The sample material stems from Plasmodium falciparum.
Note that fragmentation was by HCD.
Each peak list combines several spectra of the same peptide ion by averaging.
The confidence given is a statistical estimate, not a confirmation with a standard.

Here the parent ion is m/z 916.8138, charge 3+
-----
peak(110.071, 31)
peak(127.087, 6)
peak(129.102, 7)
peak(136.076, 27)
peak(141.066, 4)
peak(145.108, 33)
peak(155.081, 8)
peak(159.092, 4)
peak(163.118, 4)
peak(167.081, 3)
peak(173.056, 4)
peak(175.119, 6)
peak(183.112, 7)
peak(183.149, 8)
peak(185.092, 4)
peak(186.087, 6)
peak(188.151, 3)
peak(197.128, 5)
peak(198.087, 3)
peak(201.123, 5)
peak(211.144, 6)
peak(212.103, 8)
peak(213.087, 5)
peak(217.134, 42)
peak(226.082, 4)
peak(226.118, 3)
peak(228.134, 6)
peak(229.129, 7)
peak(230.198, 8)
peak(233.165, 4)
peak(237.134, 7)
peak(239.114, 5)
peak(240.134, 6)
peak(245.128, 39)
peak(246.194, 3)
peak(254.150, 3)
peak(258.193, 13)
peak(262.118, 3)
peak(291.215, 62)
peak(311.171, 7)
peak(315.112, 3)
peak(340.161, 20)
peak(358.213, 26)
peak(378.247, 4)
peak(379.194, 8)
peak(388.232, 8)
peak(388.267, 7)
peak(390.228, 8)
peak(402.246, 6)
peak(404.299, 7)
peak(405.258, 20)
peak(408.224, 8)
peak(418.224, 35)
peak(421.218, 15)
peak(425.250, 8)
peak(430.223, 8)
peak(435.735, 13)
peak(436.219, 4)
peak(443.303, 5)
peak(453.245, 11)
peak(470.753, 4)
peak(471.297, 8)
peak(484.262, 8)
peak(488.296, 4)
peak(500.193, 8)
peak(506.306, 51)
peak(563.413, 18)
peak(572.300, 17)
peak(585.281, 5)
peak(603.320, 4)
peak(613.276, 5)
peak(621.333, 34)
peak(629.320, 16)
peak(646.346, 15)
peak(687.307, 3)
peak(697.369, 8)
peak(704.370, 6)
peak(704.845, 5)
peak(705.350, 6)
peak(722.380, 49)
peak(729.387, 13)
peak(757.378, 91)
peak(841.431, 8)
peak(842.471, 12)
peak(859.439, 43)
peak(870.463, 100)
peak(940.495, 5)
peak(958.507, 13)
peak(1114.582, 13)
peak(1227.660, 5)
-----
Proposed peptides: {"[+144.1021]-LC[+57.0215]PGGQLPFLLYGTEVHTDTNK[+144.1021]": "secure"}
Theoretical neutral mass: 2747.4196 Da | Stretches of unproven order: P3-G4, P8-F9, Y12-E15
Explained peaks: 110.071 immonium H, 127.087 internal PG-CO, 136.076 immonium Y, 145.108 tag ion, 155.081 internal PG, 183.149 internal LP-CO, 186.087 internal GQ, 211.144 internal LP, 212.103 internal PGG, 217.134 internal PF-CO, 230.198 a(1)+, 237.134 internal VH, 239.114 internal HT, 245.128 internal PF, 258.193 b(1)+, 291.215 y(1)+, 311.171 y(4)++, 315.112 internal C[+57.0215]PG, 340.161 internal PGGQ, 358.213 internal LPF, 388.232 y(2)-NH3+, 390.228 a(2)+, 405.258 y(2)+, 418.224 b(2)+, 421.218 y(6)-H2O++, 430.223 y(6)++, 453.245 internal PGGQL, 470.753 y(7)-H2O++, 471.297 internal LPFL, 488.296 y(3)-H2O+, 506.306 y(3)+, 572.300 b(4)+, 603.320 y(4)-H2O+, 621.333 y(4)+, 629.320 b(5)+, 704.370 y(5)-H2O+, 704.845 y(11)++, 705.350 y(5)-NH3+, 722.380 y(5)+, 729.387 a(6)+, 757.378 b(6)+, 841.431 y(6)-H2O+, 842.471 a(7)+, 859.439 y(6)+, 870.463 b(7)+, 940.495 y(7)-H2O+, 958.507 y(7)+, 1114.582 b(9)+, 1227.660 b(10)+